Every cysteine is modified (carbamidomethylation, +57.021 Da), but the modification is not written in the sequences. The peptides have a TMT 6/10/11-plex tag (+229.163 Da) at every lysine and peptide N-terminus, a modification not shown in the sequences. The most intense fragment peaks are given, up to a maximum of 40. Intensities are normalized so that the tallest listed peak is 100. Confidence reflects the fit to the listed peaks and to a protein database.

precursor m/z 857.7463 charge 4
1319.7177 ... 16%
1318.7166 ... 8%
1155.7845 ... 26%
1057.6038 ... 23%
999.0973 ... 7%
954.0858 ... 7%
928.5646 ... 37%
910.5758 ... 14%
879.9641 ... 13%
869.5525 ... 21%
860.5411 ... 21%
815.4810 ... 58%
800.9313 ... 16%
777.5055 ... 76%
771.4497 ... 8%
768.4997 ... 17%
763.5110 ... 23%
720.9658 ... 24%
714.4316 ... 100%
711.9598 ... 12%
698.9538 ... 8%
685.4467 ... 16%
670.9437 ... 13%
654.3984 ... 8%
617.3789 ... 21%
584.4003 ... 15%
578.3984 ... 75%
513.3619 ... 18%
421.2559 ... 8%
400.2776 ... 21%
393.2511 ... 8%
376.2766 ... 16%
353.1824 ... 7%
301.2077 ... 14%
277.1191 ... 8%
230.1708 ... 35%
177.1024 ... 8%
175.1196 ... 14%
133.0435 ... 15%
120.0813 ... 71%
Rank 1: AVLATLKPSTLPSVCLGGFEITPPVVFR
Estimated probability: 0.99
PTMs: only the fixed ones; Calculated monoisotopic mass: 3426.9719 Da; Share of listed intensity explained: 85%; Backbone bonds with an ion: 18 of 27; Protein: Nucleophosmin (npm1a, E7FCU0); Protein's organism: Danio rerio; Measured neutral mass: 3426.956 Da; Order taken from the database: L6-K7, P8-T10, P12-S13, V14-C15, G17-F19, P24-V25, V26-F27
Fragment assignments:
714.4316,y6
777.5055,b11^2+
578.3984,b7^2+
120.0813,F immonium
815.4810,y7
928.5646,y8
230.1708,intact tag
1155.7845,b7
720.9658,b10^2+
1057.6038,y9
869.5525,b13^2+
617.3789,y5
860.5411,b13-H2O^2+
400.2776,b2
513.3619,b3
768.4997,b11-H2O^2+
685.4467,b5
133.0435,C(cam) immonium
584.4003,b4
301.2077,b1
910.5758,b14-NH3^2+
175.1196,y1
711.9598,b10-H2O^2+
1318.7166,y12
393.2511,int PPVV
277.1191,int FE
421.2559,y3
999.0973,b15^2+

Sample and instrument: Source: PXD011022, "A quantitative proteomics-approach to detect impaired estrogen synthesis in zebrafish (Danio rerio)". The sample was taken from Danio rerio. Experimental condition: material: testis; time: 21 days exposure. Proteolysis was carried out with trypsin. Mass spectrometer used: Q Exactive.